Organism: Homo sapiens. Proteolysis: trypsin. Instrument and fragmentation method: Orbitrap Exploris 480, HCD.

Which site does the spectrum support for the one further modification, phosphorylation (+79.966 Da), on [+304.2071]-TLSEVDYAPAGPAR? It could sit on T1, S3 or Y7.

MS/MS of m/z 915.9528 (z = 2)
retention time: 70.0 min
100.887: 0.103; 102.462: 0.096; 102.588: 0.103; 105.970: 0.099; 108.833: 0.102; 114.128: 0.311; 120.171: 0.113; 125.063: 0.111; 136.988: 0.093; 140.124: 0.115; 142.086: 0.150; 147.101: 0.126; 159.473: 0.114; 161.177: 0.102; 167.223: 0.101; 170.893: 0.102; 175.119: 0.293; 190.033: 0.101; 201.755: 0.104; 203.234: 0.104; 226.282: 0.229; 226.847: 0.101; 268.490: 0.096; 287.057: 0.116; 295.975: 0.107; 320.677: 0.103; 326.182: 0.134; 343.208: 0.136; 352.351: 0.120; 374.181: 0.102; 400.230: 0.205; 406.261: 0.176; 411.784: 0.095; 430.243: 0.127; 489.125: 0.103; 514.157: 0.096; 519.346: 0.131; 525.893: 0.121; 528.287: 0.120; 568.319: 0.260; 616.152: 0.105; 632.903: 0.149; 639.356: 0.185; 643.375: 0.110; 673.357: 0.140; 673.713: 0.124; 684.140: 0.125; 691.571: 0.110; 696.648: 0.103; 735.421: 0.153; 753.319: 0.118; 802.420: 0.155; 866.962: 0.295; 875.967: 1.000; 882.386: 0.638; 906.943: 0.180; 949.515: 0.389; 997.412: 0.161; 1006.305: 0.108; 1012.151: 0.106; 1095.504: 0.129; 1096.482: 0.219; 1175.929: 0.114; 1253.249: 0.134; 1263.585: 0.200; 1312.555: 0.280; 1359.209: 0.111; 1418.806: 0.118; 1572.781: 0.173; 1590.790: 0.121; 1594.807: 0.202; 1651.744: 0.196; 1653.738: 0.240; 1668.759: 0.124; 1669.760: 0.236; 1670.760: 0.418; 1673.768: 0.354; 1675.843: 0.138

The ions y(8) at 882.386, b(6) at 949.515 and y(10) at 1096.482 fit Y7 and not S3. It is Y7, and not T1, that fits y(8) at 882.386, b(6) at 949.515 and y(12) at 1312.555. The modification lies on Y7, hence [+304.2071]-TLSEVDY[+79.9663]APAGPAR.

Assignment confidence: very strong, 99%
Marked peaks: {"175.12": "y(1)", "343.21": "y(3)", "400.23": "y(4)", "568.32": "y(6)", "639.36": "y(7)", "882.39": "y(8)", "997.41": "y(9)", "1096.48": "y(10)", "1312.56": "y(12)", "406.26": "b(1)", "519.35": "b(2)", "735.42": "b(4)", "949.52": "b(6)", "1263.59": "b(8)", "326.18": "y(3)-NH3", "866.96": "parent-H3PO4^2", "906.94": "parent-H2O^2"}